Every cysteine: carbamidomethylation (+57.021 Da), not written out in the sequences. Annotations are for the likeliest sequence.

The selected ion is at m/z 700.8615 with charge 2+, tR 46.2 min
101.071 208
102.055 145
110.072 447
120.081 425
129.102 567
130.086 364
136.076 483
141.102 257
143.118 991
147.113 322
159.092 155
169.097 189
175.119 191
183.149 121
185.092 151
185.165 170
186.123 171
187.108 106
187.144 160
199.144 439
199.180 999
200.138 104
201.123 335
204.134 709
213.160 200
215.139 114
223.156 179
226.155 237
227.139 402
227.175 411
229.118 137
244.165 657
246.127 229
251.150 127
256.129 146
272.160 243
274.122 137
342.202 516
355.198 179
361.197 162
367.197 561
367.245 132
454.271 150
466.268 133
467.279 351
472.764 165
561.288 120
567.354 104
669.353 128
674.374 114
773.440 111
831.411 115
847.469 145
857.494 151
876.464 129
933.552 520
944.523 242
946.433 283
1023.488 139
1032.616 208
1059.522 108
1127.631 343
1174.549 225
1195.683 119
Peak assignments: 147.11 is y1; 244.17 is y2; 831.41 is y7; 946.43 is y8; 1059.52 is y9; 1174.55 is y10; 227.18 is b2; 342.20 is b3; 129.10 is y1-18; 130.09 is y1-17; 226.16 is y2-18; 227.14 is y2-17; 199.18 is a2; 102.06 is imm E
Ranking:
* LLDIN[Deamidated]DEETLPK: high
Modified residues: deamidation on N5; Monoisotopic mass: 1399.7082 Da; Error: +0.1 ppm; Share of listed intensity explained: 31%; Source protein: Kinesin-like protein KIF23 (Kif23, E9Q5G3); Protein's organism: Mus musculus; Order not fixed by the main ion series: D6-L10

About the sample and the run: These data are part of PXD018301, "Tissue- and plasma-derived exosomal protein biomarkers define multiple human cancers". The study covers Homo sapiens and Mus musculus. Peptides were produced with trypsin as the protease. Fragmentation technique: HCD.